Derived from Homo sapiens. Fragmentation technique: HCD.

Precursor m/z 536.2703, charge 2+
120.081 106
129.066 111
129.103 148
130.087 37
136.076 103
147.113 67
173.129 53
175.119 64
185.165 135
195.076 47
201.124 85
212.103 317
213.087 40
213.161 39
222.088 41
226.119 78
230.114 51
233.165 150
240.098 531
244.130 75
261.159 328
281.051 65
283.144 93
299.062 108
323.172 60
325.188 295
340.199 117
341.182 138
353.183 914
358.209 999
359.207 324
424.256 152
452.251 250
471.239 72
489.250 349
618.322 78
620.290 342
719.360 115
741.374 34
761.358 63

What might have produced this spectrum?
[-17.0265]-QQLVMMPNK (99%)

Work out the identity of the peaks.
147.11 = y1 +K, 261.16 = y2 +N, 358.21 = y3 +P, 489.25 = y4 +M, 620.29 = y5 +M, 719.36 = y6 +V, 240.10 = b2 +[-17.0265]-QQ, 353.18 = b3 +L, 452.25 = b4 +V, 129.10 = y1-H2O, 130.09 = y1-NH3, 244.13 = y2-NH3, 340.20 = y3-H2O, 341.18 = y3-NH3, 471.24 = y4-H2O, 222.09 = b2-H2O, 212.10 = a2, 325.19 = a3, 424.26 = a4, 185.17 = internal LV-CO, 213.16 = internal LV

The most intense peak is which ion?
m/z: 358.209 | Ion: y3 | Description: the last 3 residues (PNK), charge 1+

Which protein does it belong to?
Eukaryotic peptide chain release factor GTP-binding subunit ERF3B (GSPT2, Q8IYD1), residues 459 to 467 (other genes whose proteins hold it: 1).

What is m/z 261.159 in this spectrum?
Assignment for m/z 261.159: y2, i.e. the last 2 residues (NK), charge 1+.